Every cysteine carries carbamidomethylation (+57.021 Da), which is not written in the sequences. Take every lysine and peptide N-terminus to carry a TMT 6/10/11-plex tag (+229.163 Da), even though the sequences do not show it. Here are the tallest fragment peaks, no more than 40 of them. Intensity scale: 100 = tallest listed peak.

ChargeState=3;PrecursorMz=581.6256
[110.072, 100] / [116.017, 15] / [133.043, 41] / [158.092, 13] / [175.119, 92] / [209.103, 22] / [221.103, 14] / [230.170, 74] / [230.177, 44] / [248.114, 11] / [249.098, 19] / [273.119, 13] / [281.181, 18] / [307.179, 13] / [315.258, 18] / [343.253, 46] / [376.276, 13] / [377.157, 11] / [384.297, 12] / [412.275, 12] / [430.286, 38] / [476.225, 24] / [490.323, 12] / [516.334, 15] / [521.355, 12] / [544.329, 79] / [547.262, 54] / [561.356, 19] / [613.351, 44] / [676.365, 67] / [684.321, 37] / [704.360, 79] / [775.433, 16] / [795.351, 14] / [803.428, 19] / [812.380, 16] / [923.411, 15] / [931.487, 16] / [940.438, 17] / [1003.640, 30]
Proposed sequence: ISNCVQQHAWDR
Confidence: 0.99
Modified residues: only the fixed ones; Chemical formula: C71[13C]4H116N23[15N]O22S; Theoretical neutral mass: 1741.8521 Da; Precursor error: +1.6 ppm; Bond coverage: 10 of 11; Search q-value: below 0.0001; Protein match: Dedicator of cytokinesis protein 5 (DOCK5, Q9H7D0); Location: 1529-1540; Species: Homo sapiens; Observed mass: 1741.855 Da; Order taken from the database: W10-D11
Matched peaks:
[110.072, 100] (immonium H) / [116.017, 15] (n/a) / [133.043, 41] (immonium C(cam)) / [158.092, 13] (y1-NH3) / [175.119, 92] (y1) / [209.103, 22] (internal-HA) / [221.103, 14] (n/a) / [230.170, 74] (whole tag) / [230.177, 44] (n/a) / [248.114, 11] (n/a) / [249.098, 19] (n/a) / [273.119, 13] (y2-NH3) / [281.181, 18] (n/a) / [307.179, 13] (n/a) / [315.258, 18] (a1) / [343.253, 46] (b1) / [376.276, 13] (n/a) / [377.157, 11] (n/a) / [384.297, 12] (n/a) / [412.275, 12] (b2-H2O) / [430.286, 38] (b2) / [476.225, 24] (y3) / [490.323, 12] (n/a) / [516.334, 15] (a3) / [521.355, 12] (n/a) / [544.329, 79] (b3) / [547.262, 54] (y4) / [561.356, 19] (n/a) / [613.351, 44] (n/a) / [676.365, 67] (a4) / [684.321, 37] (y5) / [704.360, 79] (b4) / [775.433, 16] (a5) / [795.351, 14] (y6-NH3) / [803.428, 19] (b5) / [812.380, 16] (y6) / [923.411, 15] (y7-NH3) / [931.487, 16] (b6) / [940.438, 17] (y7) / [1003.640, 30] (n/a)

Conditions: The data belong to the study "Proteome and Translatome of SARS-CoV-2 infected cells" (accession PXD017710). The sample material stems from Homo sapiens. Digested with trypsin. Fragmentation: HCD; instrument: Q Exactive HF.